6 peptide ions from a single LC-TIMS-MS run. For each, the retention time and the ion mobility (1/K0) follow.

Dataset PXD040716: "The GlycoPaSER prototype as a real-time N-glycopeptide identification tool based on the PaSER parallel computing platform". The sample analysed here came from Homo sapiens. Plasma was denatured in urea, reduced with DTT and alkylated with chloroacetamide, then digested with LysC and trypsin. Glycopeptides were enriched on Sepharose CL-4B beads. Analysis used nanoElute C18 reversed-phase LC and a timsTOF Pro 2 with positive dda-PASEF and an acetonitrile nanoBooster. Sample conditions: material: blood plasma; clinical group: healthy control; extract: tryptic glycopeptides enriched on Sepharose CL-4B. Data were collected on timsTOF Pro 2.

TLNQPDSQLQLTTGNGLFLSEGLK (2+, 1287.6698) RT 19.0 min; 1/K0 = 1.283
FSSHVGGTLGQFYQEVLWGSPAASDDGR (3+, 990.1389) RT 20.2 min; 1/K0 = 0.981
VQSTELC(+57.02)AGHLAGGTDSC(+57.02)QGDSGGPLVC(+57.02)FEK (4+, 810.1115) RT 15.1 min; 1/K0 = 0.995
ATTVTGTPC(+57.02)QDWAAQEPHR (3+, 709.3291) RT 11.0 min; 1/K0 = 0.949
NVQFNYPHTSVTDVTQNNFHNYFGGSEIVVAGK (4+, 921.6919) RT 17.3 min; 1/K0 = 1.105
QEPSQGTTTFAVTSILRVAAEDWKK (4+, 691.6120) RT 21.7 min; 1/K0 = 0.958